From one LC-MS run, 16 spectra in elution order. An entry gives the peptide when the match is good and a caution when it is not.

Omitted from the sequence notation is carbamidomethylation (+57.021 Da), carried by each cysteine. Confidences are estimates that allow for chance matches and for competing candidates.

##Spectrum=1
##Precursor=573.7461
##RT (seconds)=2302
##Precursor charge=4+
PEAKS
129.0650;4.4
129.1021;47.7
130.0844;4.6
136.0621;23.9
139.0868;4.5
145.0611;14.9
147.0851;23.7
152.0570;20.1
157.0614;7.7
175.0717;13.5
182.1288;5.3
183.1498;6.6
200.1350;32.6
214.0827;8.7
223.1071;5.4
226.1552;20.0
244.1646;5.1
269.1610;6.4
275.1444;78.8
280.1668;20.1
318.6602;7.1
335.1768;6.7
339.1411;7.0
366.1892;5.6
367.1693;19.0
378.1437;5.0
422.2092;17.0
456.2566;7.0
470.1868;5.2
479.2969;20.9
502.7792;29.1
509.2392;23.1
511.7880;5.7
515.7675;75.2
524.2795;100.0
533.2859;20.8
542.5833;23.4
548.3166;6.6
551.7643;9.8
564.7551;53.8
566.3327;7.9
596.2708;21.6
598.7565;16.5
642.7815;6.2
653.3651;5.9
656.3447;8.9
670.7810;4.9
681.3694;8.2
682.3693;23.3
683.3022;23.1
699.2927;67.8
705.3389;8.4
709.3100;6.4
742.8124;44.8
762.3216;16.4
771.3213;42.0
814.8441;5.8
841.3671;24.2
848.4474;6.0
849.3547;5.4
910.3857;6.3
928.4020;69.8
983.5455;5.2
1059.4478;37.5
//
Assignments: 335.1768 -> y3, 422.2092 -> y4, 509.2392 -> y5, 596.2708 -> y6, 683.3022 -> y7, 841.3671 -> y9, 928.4020 -> y10, 1059.4478 -> y11, 598.7565 -> y12^2+, 670.7810 -> y14^2+, 699.2927 -> y15^2+, 742.8124 -> y16^2+, 771.3213 -> y17^2+, 814.8441 -> y18^2+, 129.1021 -> y1-H2O, 130.0844 -> y1-NH3, 910.3857 -> y10-H2O, 762.3216 -> y17-H2O^2+, 849.3547 -> y19-H2O^2+, 182.1288 -> b2-H2O, 269.1610 -> b3-H3PO4, 479.2969 -> b5-H3PO4, 566.3327 -> b6-H3PO4, 653.3651 -> b7-H3PO4, 367.1693 -> b7-H2O^2+, 339.1411 -> a3, 145.0611 -> internal SG, 157.0614 -> internal SS-H2O, 175.0717 -> internal SS, 378.1437 -> internal S[Phospho]PI
Sequence: AKS[Phospho]PISSGSGGSHMSGTSSSSGMK (prob. 95%)
Mods: phosphorylation on S3; Backbone bonds with an ion: 14 of 23; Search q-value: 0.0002; Source protein: Mediator of RNA polymerase II transcription subunit 1 (MED1, Q15648); Location: 1221-1244; Order not shown by the fragments: A1-S6, G11-S12, G16-T17, G22-K24

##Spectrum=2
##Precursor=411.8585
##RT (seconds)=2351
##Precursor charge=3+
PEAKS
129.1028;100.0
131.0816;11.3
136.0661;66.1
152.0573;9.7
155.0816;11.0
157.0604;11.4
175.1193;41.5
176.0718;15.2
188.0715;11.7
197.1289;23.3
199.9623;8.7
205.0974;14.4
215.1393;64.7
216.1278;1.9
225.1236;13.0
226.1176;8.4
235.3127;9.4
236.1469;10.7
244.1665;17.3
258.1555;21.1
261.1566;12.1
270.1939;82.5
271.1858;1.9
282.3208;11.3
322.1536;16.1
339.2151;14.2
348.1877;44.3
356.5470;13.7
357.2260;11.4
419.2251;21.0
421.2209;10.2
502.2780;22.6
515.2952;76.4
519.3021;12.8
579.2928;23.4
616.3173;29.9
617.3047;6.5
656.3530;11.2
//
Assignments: 261.1566 -> y2, 131.0816 -> y2^2+, 348.1877 -> y3, 419.2251 -> y4, 270.1939 -> b2, 357.2260 -> b3, 129.1028 -> y1-H2O, 339.2151 -> b3-H2O, 502.2780 -> b4-H2O, 616.3173 -> b5-H2O, 617.3047 -> b5-NH3
Sequence: RLSYNT[Phospho]ASNK (prob. 55%); or RLS[Phospho]YNTASNK (prob. 40%)
Source protein: Large ribosomal subunit protein eL34 (RPL34, P49207); Location: 10-19

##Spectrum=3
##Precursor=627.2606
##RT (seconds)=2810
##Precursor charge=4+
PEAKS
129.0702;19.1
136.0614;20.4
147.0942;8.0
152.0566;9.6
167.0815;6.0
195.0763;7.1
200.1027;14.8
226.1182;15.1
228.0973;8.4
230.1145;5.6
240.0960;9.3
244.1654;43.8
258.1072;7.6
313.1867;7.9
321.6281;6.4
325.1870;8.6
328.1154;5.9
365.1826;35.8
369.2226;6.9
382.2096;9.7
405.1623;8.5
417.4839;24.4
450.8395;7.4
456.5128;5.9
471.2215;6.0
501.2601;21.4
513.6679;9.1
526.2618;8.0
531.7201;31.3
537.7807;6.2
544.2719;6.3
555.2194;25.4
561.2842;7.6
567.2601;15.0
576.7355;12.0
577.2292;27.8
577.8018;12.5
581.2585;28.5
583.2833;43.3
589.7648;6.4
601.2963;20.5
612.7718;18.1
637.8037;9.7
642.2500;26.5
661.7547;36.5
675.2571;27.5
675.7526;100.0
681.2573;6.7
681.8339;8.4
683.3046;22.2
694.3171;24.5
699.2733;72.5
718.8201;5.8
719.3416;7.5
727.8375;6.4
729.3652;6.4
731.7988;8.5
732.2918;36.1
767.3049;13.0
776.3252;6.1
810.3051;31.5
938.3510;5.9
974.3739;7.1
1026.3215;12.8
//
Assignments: 244.1654 -> y2, 555.2194 -> y5, 642.2500 -> y6, 321.6281 -> y6^2+, 699.2733 -> y7, 258.1072 -> b2, 456.5128 -> b11^3+, 776.3252 -> b13^2+, 313.1867 -> y3-H3PO4, 544.2719 -> y6-H3PO4, 601.2963 -> y7-H3PO4, 681.2573 -> y7-H2O, 810.3051 -> y8-NH3, 365.1826 -> y8-H3PO4^2+, 405.1623 -> y8-H2O^2+, 938.3510 -> y9-NH3, 240.0960 -> b2-H2O, 328.1154 -> b3-NH3, 1026.3215 -> b8-NH3, 513.6679 -> b8-NH3^2+, 675.2571 -> b11-H2O^2+, 675.7526 -> b11-NH3^2+, 731.7988 -> b12-H2O^2+, 732.2918 -> b12-NH3^2+, 230.1145 -> a2, 200.1027 -> internal AQ, 226.1182 -> internal PQ, 325.1870 -> internal PQV
Sequence: QESCS[Phospho]PHHPQVLAQQGSGSS[Phospho]PK (prob. 85%)
Mods: phosphorylation on S5 and phosphorylation on S20; Backbone bonds with an ion: 7 of 21; Source protein: Zinc finger protein 687 (ZNF687, Q8N1G0); Location: 223-244; Order not shown by the fragments: Q1-E2, S3-V11, L12-A13, G18-S20, P21-K22

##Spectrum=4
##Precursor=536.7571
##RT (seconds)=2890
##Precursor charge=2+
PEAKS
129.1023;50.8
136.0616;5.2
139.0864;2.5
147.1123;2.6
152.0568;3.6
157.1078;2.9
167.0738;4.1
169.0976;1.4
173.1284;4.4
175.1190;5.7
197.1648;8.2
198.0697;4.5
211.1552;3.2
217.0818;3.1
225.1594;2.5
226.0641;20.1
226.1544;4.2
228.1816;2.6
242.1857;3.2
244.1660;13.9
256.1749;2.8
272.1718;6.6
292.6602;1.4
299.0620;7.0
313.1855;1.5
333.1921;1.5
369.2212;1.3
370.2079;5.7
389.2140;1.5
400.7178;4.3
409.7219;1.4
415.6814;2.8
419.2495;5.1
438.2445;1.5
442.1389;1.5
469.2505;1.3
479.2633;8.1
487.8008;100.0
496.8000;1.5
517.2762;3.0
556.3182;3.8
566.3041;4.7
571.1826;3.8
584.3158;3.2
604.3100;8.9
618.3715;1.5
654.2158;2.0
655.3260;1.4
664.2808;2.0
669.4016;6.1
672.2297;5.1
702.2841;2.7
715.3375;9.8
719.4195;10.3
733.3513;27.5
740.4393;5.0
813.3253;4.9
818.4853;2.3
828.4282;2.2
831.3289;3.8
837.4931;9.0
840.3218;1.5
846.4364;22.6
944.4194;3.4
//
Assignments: 147.1123 -> y1, 244.1660 -> y2, 702.2841 -> y6, 831.3289 -> y7, 944.4194 -> y8, 242.1857 -> b2, 129.1023 -> y1-H2O, 226.1544 -> y2-H2O, 313.1855 -> y3-H3PO4, 370.2079 -> y4-H3PO4, 517.2762 -> y5-H3PO4, 604.3100 -> y6-H3PO4, 733.3513 -> y7-H3PO4, 813.3253 -> y7-H2O, 846.4364 -> y8-H3PO4, 225.1594 -> b2-NH3, 828.4282 -> b8-H3PO4
Sequence: KIESFGS[Phospho]PK (prob. 99%)
Mods: phosphorylation on S7; Backbone bonds with an ion: 5 of 8; Source protein: E3 SUMO-protein ligase RanBP2 (RANBP2, P49792); Location: 3201-3209; Order not shown by the fragments: S4-S7

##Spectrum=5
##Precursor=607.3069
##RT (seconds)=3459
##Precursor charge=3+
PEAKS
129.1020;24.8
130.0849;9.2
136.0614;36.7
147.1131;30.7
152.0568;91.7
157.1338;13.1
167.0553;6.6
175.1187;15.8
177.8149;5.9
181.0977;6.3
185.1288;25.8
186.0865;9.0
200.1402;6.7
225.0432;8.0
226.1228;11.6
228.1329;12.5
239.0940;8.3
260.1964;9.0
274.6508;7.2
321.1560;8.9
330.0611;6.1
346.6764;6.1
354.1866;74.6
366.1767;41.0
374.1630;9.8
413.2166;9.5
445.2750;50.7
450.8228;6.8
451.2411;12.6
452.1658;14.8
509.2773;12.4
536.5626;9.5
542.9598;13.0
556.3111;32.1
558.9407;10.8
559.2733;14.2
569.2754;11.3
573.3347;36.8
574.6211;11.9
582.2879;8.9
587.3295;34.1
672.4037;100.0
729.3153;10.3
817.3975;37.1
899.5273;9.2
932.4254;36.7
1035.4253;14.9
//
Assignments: 147.1131 -> y1, 260.1964 -> y2, 445.2750 -> y4, 573.3347 -> y5, 672.4037 -> y6, 899.5273 -> y8, 452.1658 -> b4, 374.1630 -> b7^2+, 1035.4253 -> b10, 129.1020 -> y1-H2O, 130.0849 -> y1-NH3, 556.3111 -> y5-NH3, 354.1866 -> b4-H3PO4, 451.2411 -> b5-H3PO4, 226.1228 -> b5-H3PO4^2+, 274.6508 -> b6-H3PO4^2+, 729.3153 -> b7-H2O, 186.0865 -> internal QG, 200.1402 -> internal NI-CO, 228.1329 -> internal NI, 413.2166 -> internal VQGQ
Sequence: ARGS[Phospho]PPTSSNIVQGQIK (prob. 99%)
Mods: phosphorylation on S4; Backbone bonds with an ion: 9 of 16; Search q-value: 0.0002; Source protein: WD repeat-containing protein 7 (WDR7, Q9Y4E6); Location: 932-948; Order not shown by the fragments: A1-S4, P5-T7, G14-Q15

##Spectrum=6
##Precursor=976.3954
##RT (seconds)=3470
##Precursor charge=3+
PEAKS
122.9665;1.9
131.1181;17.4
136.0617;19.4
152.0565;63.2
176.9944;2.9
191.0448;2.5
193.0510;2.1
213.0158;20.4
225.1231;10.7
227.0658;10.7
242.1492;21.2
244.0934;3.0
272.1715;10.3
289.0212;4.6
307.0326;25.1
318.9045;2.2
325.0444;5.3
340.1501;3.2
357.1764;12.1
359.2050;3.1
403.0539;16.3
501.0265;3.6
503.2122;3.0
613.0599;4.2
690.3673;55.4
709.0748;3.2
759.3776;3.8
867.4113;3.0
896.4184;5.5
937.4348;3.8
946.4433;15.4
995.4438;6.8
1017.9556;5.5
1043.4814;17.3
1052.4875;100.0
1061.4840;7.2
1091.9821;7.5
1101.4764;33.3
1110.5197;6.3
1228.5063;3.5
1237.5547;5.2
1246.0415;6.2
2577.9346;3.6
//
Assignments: 272.1715 -> y2, 359.2050 -> y3, 690.3673 -> y6, 995.4438 -> y18^2+, 1101.4764 -> y20^2+, 242.1492 -> b2, 357.1764 -> b3, 867.4113 -> y16-H3PO4^2+, 946.4433 -> y18-H3PO4^2+, 1052.4875 -> y20-H3PO4^2+, 225.1231 -> b2-NH3, 340.1501 -> b3-NH3, 244.0934 -> internal QD
Sequence: LQDS[Phospho]SDPDTGSEEEGSSRLS[Phospho]PPHSPR (prob. 25%); or LQDSS[Phospho]DPDTGSEEEGSSRLS[Phospho]PPHSPR (prob. 20%); or LQDS[Phospho]SDPDTGSEEEGSS[Phospho]RLSPPHSPR (prob. 10%); or LQDSS[Phospho]DPDTGSEEEGSS[Phospho]RLSPPHSPR (prob. 10%)

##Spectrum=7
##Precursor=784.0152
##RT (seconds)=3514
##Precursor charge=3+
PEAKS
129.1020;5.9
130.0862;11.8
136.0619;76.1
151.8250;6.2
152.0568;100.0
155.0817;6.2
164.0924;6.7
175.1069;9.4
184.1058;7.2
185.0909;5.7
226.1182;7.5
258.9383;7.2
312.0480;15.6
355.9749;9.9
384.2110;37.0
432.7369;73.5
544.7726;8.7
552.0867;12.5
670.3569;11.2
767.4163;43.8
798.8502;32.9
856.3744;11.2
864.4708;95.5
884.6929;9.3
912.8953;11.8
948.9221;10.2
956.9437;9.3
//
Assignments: 670.3569 -> y8, 767.4163 -> y9, 384.2110 -> y9^2+, 864.4708 -> y10, 432.7369 -> y10^2+, 155.0817 -> internal GP, 185.0909 -> internal PS, 226.1182 -> internal QP
Sequence: GGGGPGGGGPGGGS[Phospho]AGGPSQPPGGGGPGIR (prob. 35%); or GGGGPGGGGPGGGSAGGPS[Phospho]QPPGGGGPGIR (prob. 25%)

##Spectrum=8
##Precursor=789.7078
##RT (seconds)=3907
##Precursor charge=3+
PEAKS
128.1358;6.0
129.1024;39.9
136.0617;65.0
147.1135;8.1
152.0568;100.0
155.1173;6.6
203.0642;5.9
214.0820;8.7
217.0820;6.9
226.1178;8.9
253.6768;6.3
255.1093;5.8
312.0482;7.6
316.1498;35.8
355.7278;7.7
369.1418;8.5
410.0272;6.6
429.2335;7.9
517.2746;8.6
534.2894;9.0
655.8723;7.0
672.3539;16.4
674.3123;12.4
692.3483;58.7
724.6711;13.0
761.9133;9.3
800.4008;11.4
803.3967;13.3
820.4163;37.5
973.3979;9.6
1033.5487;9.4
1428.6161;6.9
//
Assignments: 147.1135 -> y1, 534.2894 -> y5, 692.3483 -> y7, 820.4163 -> y8, 203.0642 -> b2, 316.1498 -> b3, 429.2335 -> b4, 672.3539 -> b6, 129.1024 -> y1-H2O, 803.3967 -> y8-NH3
Sequence: SDILKDPPS[Phospho]EANSIQSANATTK (prob. 55%); or SDILKDPPSEANS[Phospho]IQSANATTK (prob. 35%)
Source protein: RING1 and YY1-binding protein (RYBP, Q8N488); Location: 115-136

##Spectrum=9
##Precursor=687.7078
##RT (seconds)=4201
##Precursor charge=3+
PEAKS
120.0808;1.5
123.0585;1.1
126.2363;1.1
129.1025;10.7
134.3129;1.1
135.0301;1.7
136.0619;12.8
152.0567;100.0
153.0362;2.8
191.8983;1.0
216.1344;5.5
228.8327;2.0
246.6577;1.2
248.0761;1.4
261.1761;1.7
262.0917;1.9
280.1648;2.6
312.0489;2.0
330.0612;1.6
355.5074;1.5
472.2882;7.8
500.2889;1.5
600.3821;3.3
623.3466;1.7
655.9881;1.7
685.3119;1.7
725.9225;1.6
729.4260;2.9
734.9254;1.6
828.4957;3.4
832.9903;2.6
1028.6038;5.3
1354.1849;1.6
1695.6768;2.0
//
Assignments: 472.2882 -> y4, 600.3821 -> y5, 729.4260 -> y6, 828.4957 -> y7, 1028.6038 -> y9, 734.9254 -> y14^2+, 832.9903 -> y16^2+, 216.1344 -> b2, 725.9225 -> y14-H2O^2+, 623.3466 -> b6-H3PO4
Sequence: SKT[Phospho]PVQAAAVSIVEKPVTR (prob. 95%)
Mods: phosphorylation on T3; Backbone bonds with an ion: 8 of 18; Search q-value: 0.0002; Source protein: Msx2-interacting protein (SPEN, Q96T58); Location: 1824-1842; Order not shown by the fragments: S1-K2, P4-V5, Q6-V10, S11-I12, P16-R19

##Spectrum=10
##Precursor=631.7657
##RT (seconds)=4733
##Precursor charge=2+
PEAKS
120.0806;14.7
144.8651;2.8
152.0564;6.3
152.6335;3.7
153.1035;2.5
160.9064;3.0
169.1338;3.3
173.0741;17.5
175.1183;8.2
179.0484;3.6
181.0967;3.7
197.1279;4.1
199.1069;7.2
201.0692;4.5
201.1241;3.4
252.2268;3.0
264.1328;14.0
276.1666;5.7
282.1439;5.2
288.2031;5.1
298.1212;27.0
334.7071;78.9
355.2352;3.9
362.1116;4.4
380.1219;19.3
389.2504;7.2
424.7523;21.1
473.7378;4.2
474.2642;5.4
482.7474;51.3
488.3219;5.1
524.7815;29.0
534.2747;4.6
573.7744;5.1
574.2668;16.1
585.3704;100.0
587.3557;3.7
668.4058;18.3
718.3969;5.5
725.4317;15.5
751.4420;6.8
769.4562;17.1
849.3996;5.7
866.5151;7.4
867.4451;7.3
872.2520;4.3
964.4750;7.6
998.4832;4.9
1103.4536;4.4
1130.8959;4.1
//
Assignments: 175.1183 -> y1, 276.1666 -> y2, 389.2504 -> y3, 488.3219 -> y4, 585.3704 -> y5, 867.4451 -> y7, 964.4750 -> y8, 482.7474 -> y8^2+, 668.4058 -> y6-H3PO4, 334.7071 -> y6-H3PO4^2+, 769.4562 -> y7-H3PO4, 866.5151 -> y8-H3PO4, 473.7378 -> y8-H2O^2+, 201.0692 -> b2-H3PO4, 298.1212 -> b3-H3PO4, 169.1338 -> internal PV-CO, 181.0967 -> internal PT-H2O, 197.1279 -> internal PV, 199.1069 -> internal PT, 362.1116 -> internal PTT[Phospho]-H2O, 380.1219 -> internal PTT[Phospho]
Sequence: S[Phospho]MPTT[Phospho]PVLTR (prob. 98%)
Mods: phosphorylation on S1 and phosphorylation on T5; Backbone bonds with an ion: 7 of 9; Source protein: FERM domain-containing protein 4B (FRMD4B, Q9Y2L6); Location: 662-671; Order not shown by the fragments: S1-M2, T4-T5

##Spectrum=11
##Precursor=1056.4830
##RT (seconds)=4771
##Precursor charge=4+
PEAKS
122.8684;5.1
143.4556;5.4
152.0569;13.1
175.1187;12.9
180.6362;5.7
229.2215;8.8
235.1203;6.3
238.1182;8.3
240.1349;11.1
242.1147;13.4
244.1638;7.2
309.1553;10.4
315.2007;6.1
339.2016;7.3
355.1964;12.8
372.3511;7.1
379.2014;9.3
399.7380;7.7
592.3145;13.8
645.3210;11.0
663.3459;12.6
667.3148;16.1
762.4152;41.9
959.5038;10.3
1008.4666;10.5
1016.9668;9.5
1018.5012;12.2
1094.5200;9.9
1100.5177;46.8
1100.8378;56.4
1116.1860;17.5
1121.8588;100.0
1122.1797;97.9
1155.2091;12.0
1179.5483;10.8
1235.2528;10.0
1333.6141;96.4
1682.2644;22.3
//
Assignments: 175.1187 -> y1, 1018.5012 -> y9, 1333.6141 -> y12, 667.3148 -> y12^2+, 1682.2644 -> y31^2+, 1121.8588 -> y31^3+, 242.1147 -> b3, 355.1964 -> b4, 592.3145 -> b7-H3PO4, 663.3459 -> b8-H3PO4, 762.4152 -> b9-H3PO4, 235.1203 -> internal HP, 240.1349 -> internal PAA, 339.2016 -> internal PAAV
Sequence: SGPLS[Phospho]PAAVPGNQMPPRPPSGQSDSIM[Oxidation]HPSMNQSSIAQDR (prob. 35%); or SGPLS[Phospho]PAAVPGNQM[Oxidation]PPRPPSGQSDSIMHPSMNQSSIAQDR (prob. 25%)

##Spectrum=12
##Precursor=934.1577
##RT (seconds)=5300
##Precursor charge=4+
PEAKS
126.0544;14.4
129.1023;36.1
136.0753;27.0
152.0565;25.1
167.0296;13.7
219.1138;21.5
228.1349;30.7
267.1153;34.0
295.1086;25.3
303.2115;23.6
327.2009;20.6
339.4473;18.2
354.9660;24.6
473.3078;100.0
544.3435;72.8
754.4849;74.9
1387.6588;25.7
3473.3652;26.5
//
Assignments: 473.3078 -> y4, 544.3435 -> y5, 754.4849 -> y7, 295.1086 -> b2, 129.1023 -> y1-H2O, 1387.6588 -> y13-H3PO4, 267.1153 -> a2, 228.1349 -> internal VQ, 327.2009 -> internal VVQ, 136.0753 -> imm. Y
Sequence: YMAENPTAGVVQEEEEDNLEYDS[Phospho]DGNPIAPTKK (prob. 35%); or YMAENPT[Phospho]AGVVQEEEEDNLEYDSDGNPIAPTKK (prob. 15%); or YMAENPTAGVVQEEEEDNLEY[Phospho]DSDGNPIAPTKK (prob. 10%)

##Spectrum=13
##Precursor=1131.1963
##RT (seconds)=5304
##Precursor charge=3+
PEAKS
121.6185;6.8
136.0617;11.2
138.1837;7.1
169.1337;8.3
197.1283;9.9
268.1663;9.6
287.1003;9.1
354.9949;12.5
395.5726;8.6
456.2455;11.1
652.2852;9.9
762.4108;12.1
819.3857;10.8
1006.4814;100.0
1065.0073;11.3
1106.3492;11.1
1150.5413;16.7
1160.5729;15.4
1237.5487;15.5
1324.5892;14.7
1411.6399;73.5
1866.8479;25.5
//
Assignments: 652.2852 -> y5, 1006.4814 -> y9, 1150.5413 -> y11, 1237.5487 -> y12, 1324.5892 -> y13, 1411.6399 -> y14, 1866.8479 -> y19, 762.4108 -> b8, 1160.5729 -> b12-H3PO4, 169.1337 -> internal PV-CO, 197.1283 -> internal PV, 268.1663 -> internal PVA, 456.2455 -> internal PTSAV
Sequence: KLSTTGSSDSIT[Phospho]PVAPTSAVSSSGSPASVMTNMR (prob. 25%); or KLSTTGSSDS[Phospho]ITPVAPTSAVSSSGSPASVMTNMR (prob. 10%); or KLSTTGS[Phospho]SDSITPVAPTSAVSSSGSPASVMTNMR (prob. 10%); or KLSTTGSS[Phospho]DSITPVAPTSAVSSSGSPASVMTNMR (prob. 10%)

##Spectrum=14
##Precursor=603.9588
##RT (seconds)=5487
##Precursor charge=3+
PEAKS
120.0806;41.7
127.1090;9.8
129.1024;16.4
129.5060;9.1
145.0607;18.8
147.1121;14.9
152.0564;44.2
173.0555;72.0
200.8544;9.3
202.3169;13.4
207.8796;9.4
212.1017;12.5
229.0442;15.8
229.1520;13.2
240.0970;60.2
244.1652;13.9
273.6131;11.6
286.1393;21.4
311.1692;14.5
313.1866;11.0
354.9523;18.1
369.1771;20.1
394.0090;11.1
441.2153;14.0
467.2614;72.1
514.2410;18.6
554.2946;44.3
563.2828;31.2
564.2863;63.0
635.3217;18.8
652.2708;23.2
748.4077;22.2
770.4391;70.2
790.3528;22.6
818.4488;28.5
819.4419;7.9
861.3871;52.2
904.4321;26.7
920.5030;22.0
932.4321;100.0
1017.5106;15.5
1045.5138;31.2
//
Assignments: 147.1121 -> y1, 244.1652 -> y2, 652.2708 -> y6, 514.2410 -> b4, 790.3528 -> b6, 861.3871 -> b7, 932.4321 -> b8, 1045.5138 -> b9, 129.1024 -> y1-H2O, 313.1866 -> y3-H3PO4, 467.2614 -> y5-H3PO4, 554.2946 -> y6-H3PO4, 904.4321 -> a8, 1017.5106 -> a9, 120.0806 -> imm. F
Sequence: RPMEFEAALLSPGS[Phospho]PK (prob. 95%)
Mods: phosphorylation on S14; Backbone bonds with an ion: 8 of 15; Source protein: Akirin-1 (AKIRIN1, Q9H9L7); Location: 9-24; Order not shown by the fragments: R1-E4, F5-E6, S11-S14

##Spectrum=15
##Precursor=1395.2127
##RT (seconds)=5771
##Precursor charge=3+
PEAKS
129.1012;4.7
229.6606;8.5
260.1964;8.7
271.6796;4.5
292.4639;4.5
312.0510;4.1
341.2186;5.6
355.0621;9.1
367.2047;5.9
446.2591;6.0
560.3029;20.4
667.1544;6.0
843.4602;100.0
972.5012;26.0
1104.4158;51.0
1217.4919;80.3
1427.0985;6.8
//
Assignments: 260.1964 -> y2, 446.2591 -> y4, 560.3029 -> y5, 843.4602 -> y8, 972.5012 -> y9, 1104.4158 -> b9, 1217.4919 -> b10, 129.1012 -> y1-H2O
Sequence: HFSEDNNEMIPMECDSFCSDQNES[Phospho]EVEPSVNADLK (prob. 20%); or HFSEDNNEMIPMECDS[Phospho]FCSDQNESEVEPSVNADLK (prob. 20%); or HFSEDNNEMIPMECDSFCS[Phospho]DQNESEVEPSVNADLK (prob. 20%)

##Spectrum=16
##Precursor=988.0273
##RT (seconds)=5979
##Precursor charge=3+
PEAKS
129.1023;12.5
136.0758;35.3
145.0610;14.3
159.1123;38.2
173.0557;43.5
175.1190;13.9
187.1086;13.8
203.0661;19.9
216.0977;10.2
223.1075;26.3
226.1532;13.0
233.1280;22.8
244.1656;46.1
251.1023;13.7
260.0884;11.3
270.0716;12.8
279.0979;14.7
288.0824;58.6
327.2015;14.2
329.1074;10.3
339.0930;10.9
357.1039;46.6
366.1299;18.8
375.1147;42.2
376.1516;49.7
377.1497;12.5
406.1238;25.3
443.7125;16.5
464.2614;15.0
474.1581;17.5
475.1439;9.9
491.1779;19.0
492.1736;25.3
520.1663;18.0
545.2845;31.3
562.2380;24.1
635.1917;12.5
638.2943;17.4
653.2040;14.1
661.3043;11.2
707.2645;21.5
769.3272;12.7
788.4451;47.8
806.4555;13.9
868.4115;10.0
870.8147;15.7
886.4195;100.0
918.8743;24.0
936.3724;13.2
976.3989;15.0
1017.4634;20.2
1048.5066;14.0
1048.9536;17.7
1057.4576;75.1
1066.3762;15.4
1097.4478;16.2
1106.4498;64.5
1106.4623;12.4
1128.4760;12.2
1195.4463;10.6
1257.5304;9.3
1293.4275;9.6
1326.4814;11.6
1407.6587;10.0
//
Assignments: 244.1656 -> y2, 562.2380 -> y4, 661.3043 -> y5, 886.4195 -> y7, 443.7125 -> y7^2+, 1017.4634 -> y8, 173.0557 -> b2, 288.0824 -> b3, 375.1147 -> b4, 653.2040 -> b6, 129.1023 -> y1-H2O, 226.1532 -> y2-H2O, 327.2015 -> y3-H3PO4, 464.2614 -> y4-H3PO4, 788.4451 -> y7-H3PO4, 868.4115 -> y7-H2O, 1257.5304 -> y10-H2O, 1407.6587 -> y12-H3PO4, 918.8743 -> y15-H3PO4^2+, 976.3989 -> y16-H3PO4^2+, 1106.4498 -> y18-H3PO4^2+, 270.0716 -> b3-H2O, 357.1039 -> b4-H2O, 520.1663 -> b5-H2O, 635.1917 -> b6-H2O, 145.0610 -> a2, 260.0884 -> a3, 203.0661 -> internal DS, 223.1075 -> internal SY-CO, 251.1023 -> internal SY, 279.0979 -> internal YD, 366.1299 -> internal DSY, 376.1516 -> internal YDP, 491.1779 -> internal DPYD, 136.0758 -> imm. Y
Sequence: DGDSYDPYDFS[Phospho]DTEEEMPQVHT[Phospho]PK (prob. 90%)
Mods: phosphorylation on S11 and phosphorylation on T22; Backbone bonds with an ion: 9 of 23; Source protein: DNA replication licensing factor MCM3 (MCM3, P25205); Location: 701-724; Order not shown by the fragments: D1-G2, Y5-D6, P7-E16, P18-Q19, H21-T22, P23-K24

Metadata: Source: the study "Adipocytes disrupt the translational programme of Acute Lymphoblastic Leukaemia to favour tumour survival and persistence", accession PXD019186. Taxonomy: Homo sapiens. Conditions of this sample: strain: Nalm-6; material: leukaemia cells isolated from co-culture; health: acute lymphoblastic leukaemia; medium: RPMI 1640 with 10% FBS; extract: phosphopeptides (TiO2 enrichment). Proteins were proteolysed with trypsin. Which instrument? Q Exactive.